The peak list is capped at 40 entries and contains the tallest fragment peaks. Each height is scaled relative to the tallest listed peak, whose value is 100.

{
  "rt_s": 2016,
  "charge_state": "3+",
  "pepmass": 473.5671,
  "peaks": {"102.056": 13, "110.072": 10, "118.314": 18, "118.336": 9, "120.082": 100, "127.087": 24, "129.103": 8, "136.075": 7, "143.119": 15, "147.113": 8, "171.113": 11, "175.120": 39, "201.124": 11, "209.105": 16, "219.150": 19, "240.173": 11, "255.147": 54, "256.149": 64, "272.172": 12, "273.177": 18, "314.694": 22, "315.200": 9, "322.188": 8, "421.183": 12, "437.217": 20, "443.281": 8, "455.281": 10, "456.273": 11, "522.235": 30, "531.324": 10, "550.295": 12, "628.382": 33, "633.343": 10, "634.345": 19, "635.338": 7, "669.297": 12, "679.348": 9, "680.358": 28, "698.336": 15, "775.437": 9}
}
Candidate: AHLDIEAFTMDR
Chance of being right: 99%
Precursor error: +9.5 ppm; Cleavages seen: 9 of 11; From protein: Argininosuccinate synthase (ASS1, P00966); Protein's organism: Homo sapiens; Peptide ends: one end was not made by the enzyme; Order not shown by the fragments: A1-H2, M10-D11
Annotation:
175.120  y(1)
421.183  y(3)
522.235  y(4)
669.297  y(5)
209.105  b(2)
322.188  b(3)
437.217  b(4)
550.295  b(5)
679.348  b(6)
102.056  E immonium
110.072  H immonium
120.082  F immonium

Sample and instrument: The sample material stems from Homo sapiens. Sample details: material: kidney biopsy, formalin-fixed paraffin-embedded; clinical group: focal segmental glomerulosclerosis (children). Digestion of the proteins employed trypsin. Setup: Q Exactive HF, HCD.